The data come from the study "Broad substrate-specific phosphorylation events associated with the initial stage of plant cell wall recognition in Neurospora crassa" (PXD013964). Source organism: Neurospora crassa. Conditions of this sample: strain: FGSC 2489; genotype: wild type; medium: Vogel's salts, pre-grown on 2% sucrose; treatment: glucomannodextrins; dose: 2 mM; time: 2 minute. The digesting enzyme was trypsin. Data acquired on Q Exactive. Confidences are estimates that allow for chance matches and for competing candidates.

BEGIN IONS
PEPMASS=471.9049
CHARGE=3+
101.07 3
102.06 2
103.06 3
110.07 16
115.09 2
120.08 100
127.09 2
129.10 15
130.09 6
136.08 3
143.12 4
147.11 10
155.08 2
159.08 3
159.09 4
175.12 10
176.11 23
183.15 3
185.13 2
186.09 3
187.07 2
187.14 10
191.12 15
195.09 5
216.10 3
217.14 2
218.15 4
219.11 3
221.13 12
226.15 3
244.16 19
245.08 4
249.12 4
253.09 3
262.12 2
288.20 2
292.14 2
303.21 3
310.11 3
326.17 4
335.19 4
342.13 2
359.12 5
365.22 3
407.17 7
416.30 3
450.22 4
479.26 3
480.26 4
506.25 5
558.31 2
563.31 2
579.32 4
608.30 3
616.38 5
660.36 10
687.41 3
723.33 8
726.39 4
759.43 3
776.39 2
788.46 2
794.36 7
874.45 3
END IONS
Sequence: FTPGHDVPIDSTK (prob. 0.99)
Calculated mass: 1412.6936 Da
Precursor mass error: -0.5 ppm
From protein: alpha-1,3-glucan synthase (NCU08132, Q7S4J9)
Position in protein: 737-749
Organism: Neurospora crassa
Neutral mass: 1412.693 Da
Residues the ladder does not order: F1-T2, P3-H5, S11-T12
Fragment matches: F immonium 120.08, H immonium 110.07, y1-18 129.10, a2 221.13, y6 660.36, y1 147.11, internal-PGHD 407.17, y1-17 130.09, internal-GH 195.09, internal-PID 326.17, y4 450.22, y3-18^2 159.09, b2 249.12, y3 335.19, internal-HD 253.09, y8 874.45, y7 759.43, internal-GHD 310.11, internal-PGH 292.14, internal-PG 155.08, y5 563.31, internal-PG-28 127.09